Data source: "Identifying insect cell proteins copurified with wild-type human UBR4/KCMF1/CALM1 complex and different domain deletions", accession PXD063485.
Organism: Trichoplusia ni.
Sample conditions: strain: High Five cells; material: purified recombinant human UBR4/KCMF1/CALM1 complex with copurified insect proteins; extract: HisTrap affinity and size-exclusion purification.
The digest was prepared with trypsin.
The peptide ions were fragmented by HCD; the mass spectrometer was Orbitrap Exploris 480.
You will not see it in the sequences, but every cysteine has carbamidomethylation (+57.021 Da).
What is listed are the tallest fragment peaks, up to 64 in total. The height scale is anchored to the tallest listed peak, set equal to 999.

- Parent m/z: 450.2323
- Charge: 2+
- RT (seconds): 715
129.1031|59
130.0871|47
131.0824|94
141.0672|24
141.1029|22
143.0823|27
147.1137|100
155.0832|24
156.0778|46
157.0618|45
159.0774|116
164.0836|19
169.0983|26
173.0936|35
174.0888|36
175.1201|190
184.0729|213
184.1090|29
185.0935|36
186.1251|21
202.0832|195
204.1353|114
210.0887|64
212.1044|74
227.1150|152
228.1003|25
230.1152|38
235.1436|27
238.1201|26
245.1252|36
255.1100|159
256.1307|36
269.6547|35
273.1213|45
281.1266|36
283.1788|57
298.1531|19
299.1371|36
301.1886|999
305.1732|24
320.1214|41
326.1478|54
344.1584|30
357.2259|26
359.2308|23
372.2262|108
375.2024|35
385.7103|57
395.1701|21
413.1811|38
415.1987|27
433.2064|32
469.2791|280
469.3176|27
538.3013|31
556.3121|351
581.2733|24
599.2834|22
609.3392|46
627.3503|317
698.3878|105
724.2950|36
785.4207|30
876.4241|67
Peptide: GGSAASPAPGK [0.99]
Modifications: none | Chemical formula: C37H62N12O14 | Precursor mass error: -0.9 ppm | Share of listed intensity explained: 79% | Order not shown by the fragments: none
Explained peaks: y1-H2O = 129.1031, y1-NH3 = 130.0871, SA-CO internal = 131.0824, SA-H2O internal = 141.0672, PA-CO internal = 141.1029, AA internal = 143.0823, y1 = 147.1137, PG internal = 155.0832, SA internal = 159.0774, PA internal = 169.0983, a3 = 174.0888, b3-H2O = 184.0729, SP internal = 185.0935, y2-H2O = 186.1251, b3 = 202.0832, y2 = 204.1353, SAA-H2O internal = 212.1044, SAA internal = 230.1152, y5^2+ = 235.1436, ASP-H2O internal = 238.1201, a4 = 245.1252, b4-H2O = 255.1100, ASP internal = 256.1307, y6-H2O^2+ = 269.6547, b4 = 273.1213, y3-H2O = 283.1788, y3 = 301.1886, y7-H2O^2+ = 305.1732, b5-H2O = 326.1478, b5 = 344.1584, y4 = 372.2262, b6-H2O = 413.1811, y5 = 469.2791, y6-H2O = 538.3013, y6 = 556.3121, b8-H2O = 581.2733, b8 = 599.2834, y7-H2O = 609.3392, y7 = 627.3503, y8 = 698.3878, y9 = 785.4207